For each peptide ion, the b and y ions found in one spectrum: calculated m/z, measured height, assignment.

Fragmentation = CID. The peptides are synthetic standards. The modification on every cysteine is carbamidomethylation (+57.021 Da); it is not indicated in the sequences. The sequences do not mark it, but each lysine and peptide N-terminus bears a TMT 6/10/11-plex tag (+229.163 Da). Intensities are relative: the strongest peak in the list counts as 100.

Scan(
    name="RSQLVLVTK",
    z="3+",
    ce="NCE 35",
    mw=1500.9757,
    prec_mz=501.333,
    data={237.155: (2, "b2++"), 288.700: (1, "y3++"), 301.185: (8, "b3++"), 345.242: (2, "y4++"), 357.727: (17, "b4++"), 376.276: (24, "y1"), 386.271: (1, "b1"), 394.776: (3, "y5++"), 407.261: (70, "b5++"), 451.318: (2, "y6++"), 463.803: (100, "b6++"), 473.303: (3, "b2"), 477.323: (85, "y2"), 513.337: (34, "b7++"), 563.861: (11, "b8++"), 576.392: (47, "y3"), 601.362: (2, "b3"), 689.476: (36, "y4"), 714.446: (8, "b4"), 788.544: (5, "y5"), 813.514: (15, "b5"), 901.628: (1, "y6"), 926.598: (9, "b6"), 1025.667: (3, "b7")}
)

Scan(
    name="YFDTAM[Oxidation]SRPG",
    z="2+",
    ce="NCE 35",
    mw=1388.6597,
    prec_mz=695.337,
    data={329.193: (2, "y3"), 393.234: (9, "b1"), 416.225: (4, "y4"), 499.224: (2, "y9++"), 540.302: (5, "b2"), 563.261: (7, "y5"), 609.295: (44, "b8++"), 634.298: (2, "y6"), 655.329: (100, "b3"), 657.821: (7, "b9++"), 735.345: (57, "y7"), 756.377: (3, "b4"), 827.414: (8, "b5"), 850.372: (4, "y8"), 974.449: (4, "b6"), 997.441: (11, "y9"), 1061.481: (2, "b7")}
)

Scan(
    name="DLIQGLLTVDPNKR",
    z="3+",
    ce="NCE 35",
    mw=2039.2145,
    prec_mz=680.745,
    data={345.197: (3, "b1"), 372.240: (100, "y4++"), 458.281: (3, "b2"), 529.811: (2, "y7++"), 571.365: (5, "b3"), 586.353: (7, "y8++"), 671.406: (1, "y10++"), 699.424: (3, "b4"), 735.435: (3, "y11++"), 743.473: (7, "y4"), 756.445: (5, "b5"), 791.978: (2, "y12++"), 848.520: (3, "y13++"), 858.500: (2, "y5"), 869.529: (5, "b6"), 933.559: (4, "b13++"), 957.568: (1, "y6"), 982.613: (3, "b7"), 1058.616: (1, "y7"), 1083.661: (1, "b8"), 1297.756: (24, "b10")}
)